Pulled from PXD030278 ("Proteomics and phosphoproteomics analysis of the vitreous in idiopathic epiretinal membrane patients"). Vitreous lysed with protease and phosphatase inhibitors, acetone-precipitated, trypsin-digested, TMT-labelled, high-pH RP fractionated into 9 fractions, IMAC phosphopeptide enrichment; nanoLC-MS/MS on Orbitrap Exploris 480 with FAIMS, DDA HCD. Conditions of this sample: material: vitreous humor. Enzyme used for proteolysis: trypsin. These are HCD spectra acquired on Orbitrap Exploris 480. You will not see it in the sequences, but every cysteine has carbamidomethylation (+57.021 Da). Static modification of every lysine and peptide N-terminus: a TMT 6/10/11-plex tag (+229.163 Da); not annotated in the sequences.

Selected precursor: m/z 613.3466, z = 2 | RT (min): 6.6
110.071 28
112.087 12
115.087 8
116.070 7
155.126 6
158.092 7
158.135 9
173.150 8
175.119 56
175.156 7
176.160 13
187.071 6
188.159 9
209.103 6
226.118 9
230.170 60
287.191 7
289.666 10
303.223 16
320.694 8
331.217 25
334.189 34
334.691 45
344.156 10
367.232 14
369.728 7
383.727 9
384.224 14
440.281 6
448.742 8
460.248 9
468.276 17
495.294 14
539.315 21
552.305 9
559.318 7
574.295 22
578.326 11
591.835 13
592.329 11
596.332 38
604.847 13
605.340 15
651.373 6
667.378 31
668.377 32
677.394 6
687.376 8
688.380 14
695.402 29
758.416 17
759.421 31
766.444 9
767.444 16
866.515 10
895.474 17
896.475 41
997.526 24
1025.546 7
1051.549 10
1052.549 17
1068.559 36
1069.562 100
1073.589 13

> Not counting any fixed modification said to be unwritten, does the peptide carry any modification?
Nope.

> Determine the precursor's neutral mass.
1224.679 Da, calculated as (m/z − 1.00728) × 2.

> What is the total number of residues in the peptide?
Number of residues: 9.

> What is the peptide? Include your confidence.
- THAQVVGER: firm

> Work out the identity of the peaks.
110.071 (immonium H), 112.087 (immonium R-NH3), 158.092 (y1-NH3), 175.119 (y1), 230.170 (intact tag), 303.223 (a1), 331.217 (b1), 334.189 (b4^2), 344.156 (y3-NH3), 383.727 (b5^2), 384.224 (internal QVVG), 440.281 (a2), 460.248 (y4), 468.276 (b2), 539.315 (b3), 559.318 (y5), 667.378 (b4), 687.376 (y6), 758.416 (y7), 766.444 (b5), 895.474 (y8)